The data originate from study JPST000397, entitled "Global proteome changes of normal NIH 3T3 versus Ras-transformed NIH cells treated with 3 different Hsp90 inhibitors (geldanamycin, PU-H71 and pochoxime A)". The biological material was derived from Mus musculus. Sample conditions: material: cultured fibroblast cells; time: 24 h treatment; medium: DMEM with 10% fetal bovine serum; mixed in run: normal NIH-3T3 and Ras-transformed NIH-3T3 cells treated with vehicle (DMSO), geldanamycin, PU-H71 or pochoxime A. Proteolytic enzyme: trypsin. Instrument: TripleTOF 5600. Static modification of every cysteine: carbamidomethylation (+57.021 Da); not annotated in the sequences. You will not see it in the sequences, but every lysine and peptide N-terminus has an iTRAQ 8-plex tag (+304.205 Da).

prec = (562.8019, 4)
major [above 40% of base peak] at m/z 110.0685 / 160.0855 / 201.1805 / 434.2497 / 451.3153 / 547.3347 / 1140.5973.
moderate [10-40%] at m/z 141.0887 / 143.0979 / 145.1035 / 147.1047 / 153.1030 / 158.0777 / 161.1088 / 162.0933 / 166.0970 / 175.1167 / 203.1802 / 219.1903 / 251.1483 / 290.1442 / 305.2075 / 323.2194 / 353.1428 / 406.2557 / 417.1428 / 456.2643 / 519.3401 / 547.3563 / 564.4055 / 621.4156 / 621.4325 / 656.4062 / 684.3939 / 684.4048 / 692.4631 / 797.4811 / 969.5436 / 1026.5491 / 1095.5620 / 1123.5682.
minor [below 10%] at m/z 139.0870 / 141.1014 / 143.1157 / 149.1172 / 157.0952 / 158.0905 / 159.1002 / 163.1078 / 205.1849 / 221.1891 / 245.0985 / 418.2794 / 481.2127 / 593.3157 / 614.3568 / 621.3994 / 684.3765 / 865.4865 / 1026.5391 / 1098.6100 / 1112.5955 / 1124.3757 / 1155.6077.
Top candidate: ELHLNDNPM[Oxidation]GDAGLK
ID confidence: confident
Could also be: none in contention
Modifications: oxidation on M9
Molecular formula: C82[13C]14H158N26[15N]2O31S
Error: +0.3 ppm
Matched intensity: 50%
Backbone bonds with an ion: 11 of 14
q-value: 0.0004
Organism: Mus musculus
Order not shown by the fragments: P8-D11
Assigned peaks: {"y1": 451.3153, "b1": 434.2497, "b7": 1140.5973, "b2": 547.3347, "imm. H": 110.0685, "b6": 1026.5491, "b7-NH3": 1123.5682, "b3": 684.3939, "b4": 797.4811, "y2": 564.4055, "y3": 621.4156, "PM[Oxidation]GD internal": 417.1428, "b5²⁺": 456.2643, "a3": 656.4062, "y4": 692.4631, "LH internal": 251.1483, "a1": 406.2557, "a2": 519.3401, "a7": 1112.5955}